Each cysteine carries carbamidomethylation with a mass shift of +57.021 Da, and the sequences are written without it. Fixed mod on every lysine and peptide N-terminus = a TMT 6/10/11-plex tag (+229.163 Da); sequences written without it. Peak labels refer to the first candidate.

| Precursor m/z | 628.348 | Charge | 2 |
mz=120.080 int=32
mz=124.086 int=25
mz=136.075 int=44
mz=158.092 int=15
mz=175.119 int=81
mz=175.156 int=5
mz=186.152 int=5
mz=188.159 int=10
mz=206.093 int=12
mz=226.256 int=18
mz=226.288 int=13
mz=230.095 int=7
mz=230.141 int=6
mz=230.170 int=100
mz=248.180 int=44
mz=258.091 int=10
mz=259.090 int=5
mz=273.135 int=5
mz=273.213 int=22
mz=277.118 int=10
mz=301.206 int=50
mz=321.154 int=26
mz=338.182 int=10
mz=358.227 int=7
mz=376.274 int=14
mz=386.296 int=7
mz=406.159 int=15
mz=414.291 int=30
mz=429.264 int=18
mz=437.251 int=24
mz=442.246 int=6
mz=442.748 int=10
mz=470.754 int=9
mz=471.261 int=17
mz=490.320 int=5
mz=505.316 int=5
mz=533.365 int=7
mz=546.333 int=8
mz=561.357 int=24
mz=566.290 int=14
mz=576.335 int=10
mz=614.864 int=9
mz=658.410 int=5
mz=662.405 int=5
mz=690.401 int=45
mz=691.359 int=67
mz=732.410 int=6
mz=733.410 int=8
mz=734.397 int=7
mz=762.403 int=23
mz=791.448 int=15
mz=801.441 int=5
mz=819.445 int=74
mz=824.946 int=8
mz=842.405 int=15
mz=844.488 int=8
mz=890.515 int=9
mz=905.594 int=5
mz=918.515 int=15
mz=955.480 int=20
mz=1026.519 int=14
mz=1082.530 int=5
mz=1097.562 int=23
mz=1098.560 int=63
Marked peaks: 120.080 imm. F | 136.075 imm. Y | 158.092 y1-NH3 | 175.119 y1 | 230.170 tag ion | 259.090 int EE | 273.213 a1 | 277.118 int FE | 301.206 b1 | 321.154 y2-NH3 | 338.182 y2 | 386.296 a2 | 406.159 int FEE | 414.291 b2 | 437.251 y3 | 533.365 a3 | 561.357 b3 | 566.290 y4 | 662.405 a4 | 690.401 b4 | 791.448 a5 | 801.441 b5-H2O | 819.445 b5 | 842.405 y6 | 890.515 a6 | 918.515 b6 | 955.480 y7
Proposed sequence: AIFEEVYR (confidence 99%)
Modifications: only the fixed ones; Monoisotopic mass: 1254.6811 Da; Explained intensity: 58%; Cleavages seen: 7 of 7; Organism: Homo sapiens

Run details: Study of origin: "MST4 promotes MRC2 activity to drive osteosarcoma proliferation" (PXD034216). Organism(s): Homo sapiens. Recorded for this sample: strain: SaOS-2; material: osteosarcoma cells; tmt mix: MST4 overexpression and empty vector control, three replicates each. The sample was digested using trypsin. Setup: Orbitrap Fusion, HCD.